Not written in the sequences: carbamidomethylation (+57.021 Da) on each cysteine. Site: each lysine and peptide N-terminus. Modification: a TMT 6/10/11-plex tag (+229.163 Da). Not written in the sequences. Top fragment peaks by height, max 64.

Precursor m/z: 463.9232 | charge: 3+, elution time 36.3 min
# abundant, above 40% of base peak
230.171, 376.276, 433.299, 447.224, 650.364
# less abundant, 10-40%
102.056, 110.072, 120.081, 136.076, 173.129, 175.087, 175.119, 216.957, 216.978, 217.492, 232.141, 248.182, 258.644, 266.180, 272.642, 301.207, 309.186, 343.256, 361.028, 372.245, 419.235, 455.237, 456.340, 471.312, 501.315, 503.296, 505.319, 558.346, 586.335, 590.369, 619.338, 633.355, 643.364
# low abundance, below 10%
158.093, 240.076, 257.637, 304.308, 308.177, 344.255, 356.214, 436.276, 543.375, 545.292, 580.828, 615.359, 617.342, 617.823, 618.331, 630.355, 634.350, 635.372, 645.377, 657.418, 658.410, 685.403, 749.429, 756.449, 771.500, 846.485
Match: GCPPVFNTLR
How sure: 0.99
Other contenders: none
Chemical formula: C59[13C]4H101N16[15N]O16S; Calculated mass: 1388.7437 Da; Share of listed intensity explained: 29%; Backbone bonds with an ion: 6 of 9; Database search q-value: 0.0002; Protein match: N(alpha)-acetyltransferase 15, NatA auxiliary subunit (Naa15, D3ZD89); Taxon: Rattus norvegicus; Measured neutral mass: 1388.748 Da; Residues whose order the peaks leave open: G1-C2, N7-L9
Labelled peaks: b(2) 447.224, tag ion 230.171, y(5) 650.364, imm F 120.081, y(1) 175.119, y(4) 503.296, y(7) 846.485, y(1)-NH3 158.093, y(6) 749.429
Probably mixed in: IISNTENLVR/3 at m/z 463.28, with b(2) 456.340, y(4) 501.315, b(3) 543.375, y(5) 630.355, b(4) 657.418

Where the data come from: Species sampled: Rattus norvegicus. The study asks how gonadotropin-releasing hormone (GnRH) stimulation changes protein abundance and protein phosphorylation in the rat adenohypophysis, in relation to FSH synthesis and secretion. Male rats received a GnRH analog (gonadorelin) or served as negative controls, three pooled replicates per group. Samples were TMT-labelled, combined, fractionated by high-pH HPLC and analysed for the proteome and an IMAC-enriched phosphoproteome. Sample conditions: material: adenohypophysis; multiplexed conditions: negative control and GnRH (gonadorelin) treated. Digestion was done with trypsin. Acquisition details: instrument Q Exactive HF, fragmentation HCD.